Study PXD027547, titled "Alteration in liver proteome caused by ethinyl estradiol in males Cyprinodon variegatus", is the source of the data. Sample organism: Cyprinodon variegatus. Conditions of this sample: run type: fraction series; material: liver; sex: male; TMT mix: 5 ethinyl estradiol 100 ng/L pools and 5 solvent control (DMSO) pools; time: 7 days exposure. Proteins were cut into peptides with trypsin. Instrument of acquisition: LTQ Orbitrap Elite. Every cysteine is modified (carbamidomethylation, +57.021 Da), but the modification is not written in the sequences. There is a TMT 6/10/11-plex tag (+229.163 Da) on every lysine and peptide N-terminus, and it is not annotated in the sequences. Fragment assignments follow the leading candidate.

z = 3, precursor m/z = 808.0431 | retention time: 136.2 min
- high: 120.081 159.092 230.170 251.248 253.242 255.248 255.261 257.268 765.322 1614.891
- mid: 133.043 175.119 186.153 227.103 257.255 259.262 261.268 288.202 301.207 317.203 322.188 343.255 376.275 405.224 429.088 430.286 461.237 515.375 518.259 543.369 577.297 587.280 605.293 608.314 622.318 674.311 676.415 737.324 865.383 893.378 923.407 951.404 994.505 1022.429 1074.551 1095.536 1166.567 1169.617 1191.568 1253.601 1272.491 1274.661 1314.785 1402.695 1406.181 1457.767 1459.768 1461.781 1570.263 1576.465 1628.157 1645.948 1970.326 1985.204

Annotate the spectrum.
{"120.081": "imm. F", "133.043": "imm. C(cam)", "159.092": "imm. W", "175.119": "y_1+", "230.170": "intact tag", "301.207": "b_1+", "322.188": "y_2+", "405.224": "y_3-H2O+", "461.237": "b_2+", "518.259": "b_3+", "577.297": "a_4+", "587.280": "b_4-H2O+", "605.293": "b_4+", "608.314": "y_5+", "737.324": "a_5+", "765.322": "b_5+", "923.407": "a_6+", "951.404": "b_6+", "994.505": "y_9+", "1022.429": "b_7+", "1095.536": "y_10+", "1166.567": "y_11+", "1253.601": "y_12+"}

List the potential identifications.
- ACGSCWAFSATGSLEGQTFR | 99%

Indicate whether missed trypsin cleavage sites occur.
There are none.

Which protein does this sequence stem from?
Cathepsin L.1 (A0A3Q2D3A3), residues 138 to 157; the same sequence is also encoded elsewhere (other genes: 1).